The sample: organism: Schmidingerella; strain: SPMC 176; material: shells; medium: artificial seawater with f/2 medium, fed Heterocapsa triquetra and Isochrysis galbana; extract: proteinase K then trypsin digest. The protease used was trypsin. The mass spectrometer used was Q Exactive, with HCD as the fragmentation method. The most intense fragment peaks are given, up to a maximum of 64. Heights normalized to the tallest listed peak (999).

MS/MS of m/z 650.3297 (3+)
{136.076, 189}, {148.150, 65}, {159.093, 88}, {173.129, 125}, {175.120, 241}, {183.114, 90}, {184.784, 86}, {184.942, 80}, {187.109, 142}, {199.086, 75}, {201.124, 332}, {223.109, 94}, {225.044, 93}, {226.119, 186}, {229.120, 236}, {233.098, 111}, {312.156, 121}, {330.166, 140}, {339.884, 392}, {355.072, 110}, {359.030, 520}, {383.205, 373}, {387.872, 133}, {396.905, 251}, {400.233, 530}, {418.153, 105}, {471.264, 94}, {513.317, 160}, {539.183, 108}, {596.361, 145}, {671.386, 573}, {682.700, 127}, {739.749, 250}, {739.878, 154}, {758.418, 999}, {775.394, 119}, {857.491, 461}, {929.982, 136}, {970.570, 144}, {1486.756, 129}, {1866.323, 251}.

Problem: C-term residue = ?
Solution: Arginine, written R.

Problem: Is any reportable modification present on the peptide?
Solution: No.

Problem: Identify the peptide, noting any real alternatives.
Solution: VETMSTNDTIVSGTLPQR, secure

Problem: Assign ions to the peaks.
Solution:
758.418	y7
671.386	y6
400.233	y3
857.491	y8
383.205	y3-NH3
201.124	a2
175.120	y1
229.120	b2
226.119	int(PQ)
513.317	y4
596.361	y5-H2O
970.570	y9
187.109	int(VS)
330.166	b3
312.156	b3-H2O
233.098	int(TM)

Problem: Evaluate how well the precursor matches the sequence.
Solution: The m/z should be 650.3263 in theory, so the error is +5.2 ppm.

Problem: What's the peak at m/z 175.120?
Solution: At m/z 175.120: y1, corresponding to the last residue (R), charge 1+.

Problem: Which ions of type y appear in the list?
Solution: y1, y3, y4, y6, y7, y8 and y9.